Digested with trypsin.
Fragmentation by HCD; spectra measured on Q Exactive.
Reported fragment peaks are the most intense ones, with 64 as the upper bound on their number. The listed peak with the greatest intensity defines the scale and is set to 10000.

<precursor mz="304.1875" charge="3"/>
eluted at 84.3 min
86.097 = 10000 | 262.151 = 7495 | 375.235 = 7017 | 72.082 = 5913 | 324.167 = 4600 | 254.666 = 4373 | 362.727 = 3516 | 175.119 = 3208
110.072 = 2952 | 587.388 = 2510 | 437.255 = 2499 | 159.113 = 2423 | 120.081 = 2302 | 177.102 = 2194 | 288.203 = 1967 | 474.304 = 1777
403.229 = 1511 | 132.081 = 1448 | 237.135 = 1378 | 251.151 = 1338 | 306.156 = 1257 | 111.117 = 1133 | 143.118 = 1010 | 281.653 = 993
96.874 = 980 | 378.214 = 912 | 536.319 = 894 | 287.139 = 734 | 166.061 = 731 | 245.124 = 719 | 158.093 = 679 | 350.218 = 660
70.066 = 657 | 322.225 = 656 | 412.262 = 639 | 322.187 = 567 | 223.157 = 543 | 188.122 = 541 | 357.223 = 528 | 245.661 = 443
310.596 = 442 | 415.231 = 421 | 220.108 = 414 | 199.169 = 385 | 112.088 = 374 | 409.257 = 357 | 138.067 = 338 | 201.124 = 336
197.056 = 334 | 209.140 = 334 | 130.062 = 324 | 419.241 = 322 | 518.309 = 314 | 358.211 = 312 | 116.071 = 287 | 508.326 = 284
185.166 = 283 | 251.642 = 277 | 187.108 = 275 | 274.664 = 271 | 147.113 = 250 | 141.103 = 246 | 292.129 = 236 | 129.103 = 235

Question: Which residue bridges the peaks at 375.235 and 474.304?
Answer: They sit 99.069 apart, and that matches valine (V) (residue mass 99.068).

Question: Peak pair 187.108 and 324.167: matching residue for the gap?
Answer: The distance between the peaks is 137.059, which fits the residue mass of histidine (H), 137.059.

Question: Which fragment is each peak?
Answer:
- y1, 175.119
- y2, 262.151
- y3, 375.235
- y3 2+, 188.122
- y4, 474.304
- y5, 587.388
- y6 2+, 362.727
- y7 2+, 412.262
- b2, 187.108
- b3, 324.167
- b4, 437.255
- b5, 536.319
- y1-NH3, 158.093
- y2-NH3, 245.124
- y3-H2O, 357.223
- y3-NH3, 358.211
- b3-H2O, 306.156
- b4-H2O, 419.241
- b5-H2O, 518.309
- a2, 159.113
- a4, 409.257
- a5, 508.326
- internal-LS, 201.124
- internal-VH-CO, 209.140
- internal-HL-CO, 223.157
- internal-VH, 237.135
- internal-HL, 251.151
- internal-VHL, 350.218
- immonium V, 72.082
- immonium L/I, 86.097
- immonium H, 110.072
- immonium R-NH3, 112.088

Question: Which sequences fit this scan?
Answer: SVHLVLSR - high

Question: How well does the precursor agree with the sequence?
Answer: Expected m/z 304.1871; deviation +1.2 ppm.

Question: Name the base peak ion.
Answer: m/z 86.097 is assigned as immonium L/I, that is, the immonium ion of leucine or isoleucine.

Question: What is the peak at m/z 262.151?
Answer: The ion y2 accounts for m/z 262.151: the last 2 residues (SR), charge 1+.